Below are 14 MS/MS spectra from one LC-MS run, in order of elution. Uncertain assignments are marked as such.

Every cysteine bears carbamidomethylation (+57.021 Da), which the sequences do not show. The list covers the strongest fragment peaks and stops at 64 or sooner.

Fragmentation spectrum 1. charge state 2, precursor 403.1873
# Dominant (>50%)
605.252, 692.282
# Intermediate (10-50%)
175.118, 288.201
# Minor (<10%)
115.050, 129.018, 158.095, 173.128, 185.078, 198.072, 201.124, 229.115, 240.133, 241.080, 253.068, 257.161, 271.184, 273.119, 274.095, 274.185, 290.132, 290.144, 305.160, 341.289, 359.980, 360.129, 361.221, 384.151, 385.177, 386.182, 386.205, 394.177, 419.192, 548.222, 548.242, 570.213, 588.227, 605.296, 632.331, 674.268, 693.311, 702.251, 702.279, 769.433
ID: ISGEEDR (confidence 0.95)
Modified residues: none | Molecular formula: C31H52N10O15 | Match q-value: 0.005 | From protein: Iron uptake system component EfeM (efeM, Q4ZR20)
Peaks accounted for: y1-NH3 158.10; a2 173.13; y1 175.12; b2 201.12; b3-H2O 240.13; y2-NH3 273.12; y2 290.14; parent-H2O^2+ 394.18; y3 419.19; y4 548.22; y5-NH3 588.23; y5 605.25; y6-H2O 674.27; y6 692.28

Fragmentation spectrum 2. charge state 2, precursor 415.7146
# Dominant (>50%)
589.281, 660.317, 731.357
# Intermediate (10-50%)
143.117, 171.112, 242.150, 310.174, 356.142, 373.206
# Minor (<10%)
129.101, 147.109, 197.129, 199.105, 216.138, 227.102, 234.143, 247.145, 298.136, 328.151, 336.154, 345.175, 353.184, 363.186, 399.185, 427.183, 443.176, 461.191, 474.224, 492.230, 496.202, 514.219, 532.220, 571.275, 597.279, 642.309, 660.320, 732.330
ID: VAAPEESK (confidence 0.99)
Modified residues: none | Molecular formula: C35H59N9O14 | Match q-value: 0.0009 | From protein: Flagellar protein FlaG (YA0595_01450, A0AAW4DTP6)
Peaks accounted for: y1-H2O 129.10; a2 143.12; b2 171.11; y2-H2O 216.14; int. PE 227.10; y2 234.14; b3 242.15; y3-H2O 345.18; int. PEE 356.14; y3 363.19; int. APEE 427.18; int. PEES 443.18; y4-H2O 474.22; y4 492.23; y5-H2O 571.28; y5 589.28; b6 597.28; y6-H2O 642.31; y6 660.32; y7 731.36

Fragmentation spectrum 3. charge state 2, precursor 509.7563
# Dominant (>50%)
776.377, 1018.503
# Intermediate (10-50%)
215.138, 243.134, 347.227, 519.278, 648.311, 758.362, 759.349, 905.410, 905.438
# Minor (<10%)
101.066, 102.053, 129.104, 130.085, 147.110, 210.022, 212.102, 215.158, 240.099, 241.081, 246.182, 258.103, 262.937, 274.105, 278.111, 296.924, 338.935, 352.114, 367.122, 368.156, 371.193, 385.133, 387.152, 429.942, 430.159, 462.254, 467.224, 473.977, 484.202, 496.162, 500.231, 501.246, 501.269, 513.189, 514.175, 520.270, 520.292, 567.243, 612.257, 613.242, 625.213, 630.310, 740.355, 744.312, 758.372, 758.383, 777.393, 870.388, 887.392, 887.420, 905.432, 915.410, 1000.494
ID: LEQEGDTVK (confidence 0.98)
Modified residues: none | Molecular formula: C42H71N11O18 | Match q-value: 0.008
Peaks accounted for: y1-H2O 129.10; y1-NH3 130.09; y1 147.11; a2 215.14; b2 243.13; y2 246.18; int. GDT 274.11; y3 347.23; b3 371.19; int. EQE 387.15; int. QEGD 430.16; y4 462.25; b4 500.23; parent-NH3^2+ 501.25; y5-H2O 501.27; y5 519.28; y6-H2O 630.31; y6 648.31; y7-H2O 758.37; y7-NH3 759.35; y7 776.38; y8-H2O 887.42; y8 905.43; parent 1018.50

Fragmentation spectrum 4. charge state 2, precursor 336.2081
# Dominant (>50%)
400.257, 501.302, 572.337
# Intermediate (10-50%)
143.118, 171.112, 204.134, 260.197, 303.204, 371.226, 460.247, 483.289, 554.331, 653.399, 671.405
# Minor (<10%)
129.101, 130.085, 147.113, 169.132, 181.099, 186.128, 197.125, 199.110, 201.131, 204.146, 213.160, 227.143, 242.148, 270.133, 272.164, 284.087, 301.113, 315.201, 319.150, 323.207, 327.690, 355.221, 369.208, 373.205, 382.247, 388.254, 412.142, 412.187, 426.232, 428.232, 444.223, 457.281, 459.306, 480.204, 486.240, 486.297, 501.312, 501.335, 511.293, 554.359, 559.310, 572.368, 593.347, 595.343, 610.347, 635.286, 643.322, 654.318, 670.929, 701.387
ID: VATPVGK (confidence 0.90)
Modified residues: none | Molecular formula: C30H54N8O9 | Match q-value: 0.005 | From protein: DUF3757 domain-containing protein (YA0595_18875, A0AAW4E3I9)
Peaks accounted for: y1-H2O 129.10; y1-NH3 130.09; a2 143.12; y1 147.11; b2 171.11; y2 204.13; y5-H2O^2+ 242.15; b3 272.16; y3 303.20; parent-NH3^2+ 327.69; b4 369.21; y4-H2O 382.25; y4 400.26; y5-H2O 483.29; y5 501.30; y6-H2O 554.33; y6 572.34; parent 671.41

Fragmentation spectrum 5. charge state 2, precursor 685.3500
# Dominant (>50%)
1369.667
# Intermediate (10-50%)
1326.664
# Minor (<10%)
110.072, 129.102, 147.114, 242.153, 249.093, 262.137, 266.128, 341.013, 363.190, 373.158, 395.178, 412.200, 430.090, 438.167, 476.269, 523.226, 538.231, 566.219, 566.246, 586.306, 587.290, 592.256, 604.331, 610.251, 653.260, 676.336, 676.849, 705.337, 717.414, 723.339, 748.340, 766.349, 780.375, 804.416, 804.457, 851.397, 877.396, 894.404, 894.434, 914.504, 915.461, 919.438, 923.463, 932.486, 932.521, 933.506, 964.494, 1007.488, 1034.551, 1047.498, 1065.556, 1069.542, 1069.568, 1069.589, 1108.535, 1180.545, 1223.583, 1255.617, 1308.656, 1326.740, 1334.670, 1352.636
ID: DGQHQSIKLTDK (confidence 0.90)
Modified residues: none | Molecular formula: C57H96N18O21 | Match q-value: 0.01 | From protein: Rhs protein (BW686_06220, A0A244EUW0)
Peaks accounted for: imm. H 110.07; y1-H2O 129.10; y1 147.11; y2 262.14; y3 363.19; b4 438.17; y4 476.27; a5 538.23; b5 566.22; b6 653.26; parent-H2O^2+ 676.34; parent-NH3^2+ 676.85; b7-H2O 748.34; b7 766.35; b8-NH3 877.40; b8 894.43; y8 932.52; y9 1069.59; b11 1223.58

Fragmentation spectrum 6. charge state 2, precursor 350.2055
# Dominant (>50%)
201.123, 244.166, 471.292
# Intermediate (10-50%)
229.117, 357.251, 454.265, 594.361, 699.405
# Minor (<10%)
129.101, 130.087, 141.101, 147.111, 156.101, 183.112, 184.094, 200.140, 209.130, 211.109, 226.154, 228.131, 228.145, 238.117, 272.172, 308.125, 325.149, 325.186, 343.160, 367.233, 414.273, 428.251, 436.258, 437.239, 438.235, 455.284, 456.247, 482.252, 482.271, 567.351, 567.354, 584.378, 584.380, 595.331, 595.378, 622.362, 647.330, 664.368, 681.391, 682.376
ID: unknown

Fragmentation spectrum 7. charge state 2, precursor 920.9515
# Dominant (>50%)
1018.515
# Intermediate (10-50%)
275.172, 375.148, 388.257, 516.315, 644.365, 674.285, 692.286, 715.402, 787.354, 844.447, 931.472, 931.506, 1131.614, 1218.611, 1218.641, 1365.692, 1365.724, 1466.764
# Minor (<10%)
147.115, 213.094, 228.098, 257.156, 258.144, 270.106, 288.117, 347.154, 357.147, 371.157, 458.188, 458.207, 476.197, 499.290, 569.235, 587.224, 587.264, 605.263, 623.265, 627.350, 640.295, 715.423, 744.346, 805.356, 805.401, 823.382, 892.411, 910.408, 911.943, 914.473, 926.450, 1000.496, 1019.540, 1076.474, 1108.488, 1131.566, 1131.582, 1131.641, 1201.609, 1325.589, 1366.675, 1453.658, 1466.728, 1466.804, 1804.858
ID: STGETFSLSSEAQQLQK (confidence 0.99)
Modified residues: none | Molecular formula: C77H125N21O31 | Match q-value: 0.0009
Peaks accounted for: y1 147.12; b3-H2O 228.10; y2-NH3 258.14; int. TGE-H2O 270.11; y2 275.17; int. TGE 288.12; a4 347.15; b4-H2O 357.15; b4 375.15; y3 388.26; b5-H2O 458.19; b5 476.20; y4-NH3 499.29; y4 516.32; b6-H2O 605.26; b6 623.27; y5-NH3 627.35; y5 644.37; b7-H2O 692.29; y6 715.40; b8 823.38; y7 844.45; b9-H2O 892.41; b9 910.41; parent-H2O^2+ 911.94; y8-NH3 914.47; y8 931.47; y9-H2O 1000.50; y9 1018.52; b11-H2O 1108.49; y10 1131.61; y11-NH3 1201.61; y11 1218.64; b13 1325.59; y12 1365.69; b14 1453.66; y13 1466.76

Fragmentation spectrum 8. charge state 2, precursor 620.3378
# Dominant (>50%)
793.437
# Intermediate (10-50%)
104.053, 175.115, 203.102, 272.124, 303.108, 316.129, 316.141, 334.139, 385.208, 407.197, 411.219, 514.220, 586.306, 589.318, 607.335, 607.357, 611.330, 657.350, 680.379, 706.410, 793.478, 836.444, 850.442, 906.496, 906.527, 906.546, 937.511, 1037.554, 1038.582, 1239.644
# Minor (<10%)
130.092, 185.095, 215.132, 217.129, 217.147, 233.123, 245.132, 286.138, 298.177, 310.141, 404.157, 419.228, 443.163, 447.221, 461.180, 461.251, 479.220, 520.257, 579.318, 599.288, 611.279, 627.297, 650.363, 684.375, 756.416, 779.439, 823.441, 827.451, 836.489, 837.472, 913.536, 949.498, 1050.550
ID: TTMISVPVTYK (confidence 0.99)
Modified residues: none | Molecular formula: C56H94N12O17S | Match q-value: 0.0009
Peaks accounted for: imm. M 104.05; b2-H2O 185.10; b2 203.10; b3-H2O 316.13; b3 334.14; y3 411.22; a4 419.23; b4 447.22; y5-H2O 589.32; y5 607.34; parent-H2O^2+ 611.33; y6 706.41; y7 793.44; y8 906.53; y9 1037.55; parent 1239.64

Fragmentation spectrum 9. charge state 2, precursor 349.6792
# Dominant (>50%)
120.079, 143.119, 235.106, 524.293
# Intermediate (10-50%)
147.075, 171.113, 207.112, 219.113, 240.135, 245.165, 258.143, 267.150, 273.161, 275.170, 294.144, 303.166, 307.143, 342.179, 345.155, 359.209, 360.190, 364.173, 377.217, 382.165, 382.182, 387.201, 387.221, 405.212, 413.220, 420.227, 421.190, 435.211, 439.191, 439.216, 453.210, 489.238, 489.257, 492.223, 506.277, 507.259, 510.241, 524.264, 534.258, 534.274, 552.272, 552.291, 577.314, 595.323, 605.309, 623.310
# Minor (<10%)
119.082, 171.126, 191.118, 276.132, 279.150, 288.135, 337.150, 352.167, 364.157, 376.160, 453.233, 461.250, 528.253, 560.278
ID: GLSFFAG (confidence 0.40)
Peaks accounted for: imm. F 120.08; a2 143.12; y2 147.08; b2 171.11; b3-H2O 240.14; b3 258.14; y3-H2O 276.13; y3 294.14; a4 377.22; b4-H2O 387.20; b4 405.21; int. SFFA 453.21; y5-H2O 510.24; y5 528.25; b5-H2O 534.27; b5 552.29; a6 595.32; b6-H2O 605.31; b6 623.31

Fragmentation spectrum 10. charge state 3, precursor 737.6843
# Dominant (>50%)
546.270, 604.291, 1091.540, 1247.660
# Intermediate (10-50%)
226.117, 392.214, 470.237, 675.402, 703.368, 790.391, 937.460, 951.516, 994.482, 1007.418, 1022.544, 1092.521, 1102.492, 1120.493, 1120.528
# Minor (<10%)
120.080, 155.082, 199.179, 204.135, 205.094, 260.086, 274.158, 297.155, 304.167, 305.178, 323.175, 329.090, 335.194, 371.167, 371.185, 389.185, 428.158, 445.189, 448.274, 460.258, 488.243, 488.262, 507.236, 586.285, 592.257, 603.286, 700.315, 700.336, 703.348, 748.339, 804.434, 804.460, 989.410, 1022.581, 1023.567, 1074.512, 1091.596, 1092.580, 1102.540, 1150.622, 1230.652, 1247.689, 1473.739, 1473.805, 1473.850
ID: GFVQCGVSDGLPGFSVPDSTGK (confidence 0.99)
Modified residues: only the fixed ones | Molecular formula: C96H147N25O33S | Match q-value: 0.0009
Peaks accounted for: imm. F 120.08; int. PG 155.08; y2 204.14; b2 205.09; int. SDG 260.09; b3 304.17; y3 305.18; y4 392.21; y5 507.24; y11^2+ 546.27; y6-H2O 586.29; b5 592.26; y6 604.29; y7 703.37; b7 748.34; y8 790.39; y9 937.46; b10-H2O 989.41; y10 994.48; b10 1007.42; y11-NH3 1074.51; y11 1091.54; b11-H2O 1102.49; b11 1120.49

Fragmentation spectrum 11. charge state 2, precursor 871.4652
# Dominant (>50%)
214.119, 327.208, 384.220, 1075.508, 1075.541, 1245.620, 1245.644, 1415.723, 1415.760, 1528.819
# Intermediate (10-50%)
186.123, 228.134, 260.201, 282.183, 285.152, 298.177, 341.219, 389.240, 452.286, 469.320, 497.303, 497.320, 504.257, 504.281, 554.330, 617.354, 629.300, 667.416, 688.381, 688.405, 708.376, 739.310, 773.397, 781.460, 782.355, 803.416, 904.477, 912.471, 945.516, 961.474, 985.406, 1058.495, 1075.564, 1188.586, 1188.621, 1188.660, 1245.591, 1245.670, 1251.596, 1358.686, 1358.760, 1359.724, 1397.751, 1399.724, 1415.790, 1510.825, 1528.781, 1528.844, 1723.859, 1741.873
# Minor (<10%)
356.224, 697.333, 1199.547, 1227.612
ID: NVIGIGINGTDAIDELK (confidence 0.80); alternatively NVLGIGINGTDAIDELK (confidence 0.20)
Peaks accounted for, taking the likeliest candidate: a2 186.12; b2 214.12; int. IN 228.13; y2 260.20; b3 327.21; int. IGIG 341.22; b4 384.22; y3 389.24; b5 497.30; y4 504.26; b6 554.33; y5 617.35; b7 667.42; y6 688.38; y14^2+ 708.38; b8 781.46; y7 803.42; y8 904.48; y9 961.47; y10-NH3 1058.50; y10 1075.54; y11 1188.62; y12-H2O 1227.61; y12 1245.64; y14-H2O 1397.75; y14 1415.72; y15-H2O 1510.83; y15 1528.82

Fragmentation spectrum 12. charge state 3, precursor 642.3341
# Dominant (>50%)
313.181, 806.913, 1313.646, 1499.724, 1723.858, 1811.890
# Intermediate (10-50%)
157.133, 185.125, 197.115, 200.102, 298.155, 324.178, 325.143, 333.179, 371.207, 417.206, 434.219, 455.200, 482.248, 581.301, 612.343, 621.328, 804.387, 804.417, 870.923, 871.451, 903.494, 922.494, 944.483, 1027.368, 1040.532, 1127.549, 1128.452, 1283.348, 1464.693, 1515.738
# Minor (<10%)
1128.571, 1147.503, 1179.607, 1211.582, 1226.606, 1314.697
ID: LAQLWWSHVAEAVTGEK (confidence 0.99)
Modified residues: none | Molecular formula: C89H133N23O25 | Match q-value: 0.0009
Peaks accounted for: a2 157.13; b2 185.13; int. AQ 200.10; b3 313.18; y3 333.18; y4-NH3 417.21; y4 434.22; b5 612.34; y8 804.42; y14^2+ 806.91; y15^2+ 870.92; y9 903.49; y10 1040.53; y11 1127.55; y12 1313.65; y13 1499.72; y15-NH3 1723.86; y16 1811.89

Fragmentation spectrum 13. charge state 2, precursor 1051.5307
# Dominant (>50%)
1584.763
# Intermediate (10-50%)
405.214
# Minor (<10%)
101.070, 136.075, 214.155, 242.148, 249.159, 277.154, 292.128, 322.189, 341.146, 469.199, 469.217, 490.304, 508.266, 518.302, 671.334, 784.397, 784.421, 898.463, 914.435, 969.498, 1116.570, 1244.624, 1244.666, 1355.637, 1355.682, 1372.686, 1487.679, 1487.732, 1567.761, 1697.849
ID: LYQLPDQQFANLYWFR (confidence 0.50); alternatively IYQLPDQQFANLYWFR (confidence 0.50)
Peaks accounted for, taking the likeliest candidate: imm. Y 136.08; a2 249.16; b2 277.15; int. YQ 292.13; y2 322.19; int. PDQ 341.15; b3 405.21; a4 490.30; y3 508.27; b4 518.30; y4 671.33; y5 784.42; y6 898.46; y7 969.50; y8 1116.57; y9 1244.62; y10 1372.69; y11 1487.73; y12-NH3 1567.76; y12 1584.76; y13 1697.85

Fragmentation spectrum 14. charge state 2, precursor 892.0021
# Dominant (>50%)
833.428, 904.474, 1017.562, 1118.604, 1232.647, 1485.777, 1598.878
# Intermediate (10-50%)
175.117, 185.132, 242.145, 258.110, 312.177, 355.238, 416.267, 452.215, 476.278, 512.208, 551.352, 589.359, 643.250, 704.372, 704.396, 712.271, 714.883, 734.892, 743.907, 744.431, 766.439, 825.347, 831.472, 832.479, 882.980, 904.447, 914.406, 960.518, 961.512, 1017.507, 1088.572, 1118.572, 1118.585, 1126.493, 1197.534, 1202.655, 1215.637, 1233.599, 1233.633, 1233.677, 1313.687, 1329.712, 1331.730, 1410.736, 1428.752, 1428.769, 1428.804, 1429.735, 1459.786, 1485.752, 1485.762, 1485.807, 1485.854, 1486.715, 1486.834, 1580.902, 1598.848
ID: ALIGPVNTLAEDLSTLR (confidence 0.99)
Modified residues: none | Molecular formula: C78H135N21O26 | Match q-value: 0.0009
Peaks accounted for: y1 175.12; b4 355.24; y4 476.28; b6 551.35; y5 589.36; y6 704.40; y13^2+ 714.88; y14-NH3^2+ 734.89; b8 766.44; y7 833.43; parent-H2O^2+ 882.98; y8 904.47; y9 1017.56; y10 1118.60; y11-NH3 1215.64; y11 1232.65; y12-H2O 1313.69; y12 1331.73; y13-H2O 1410.74; y13 1428.77; y14 1485.78; y15 1598.88

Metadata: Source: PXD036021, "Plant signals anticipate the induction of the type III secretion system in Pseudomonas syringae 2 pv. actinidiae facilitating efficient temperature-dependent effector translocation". This one is from Pseudomonas syringae. Secretome of Pseudomonas syringae pv. actinidiae biovar 3 was compared after 24 h in hrp-inducing minimal medium with or without kiwifruit or tomato leaf extract. The study asks how plant signals and temperature affect type III secretion and protein secretion. Proteins were proteolysed with trypsin. Acquired on TripleTOF 5600.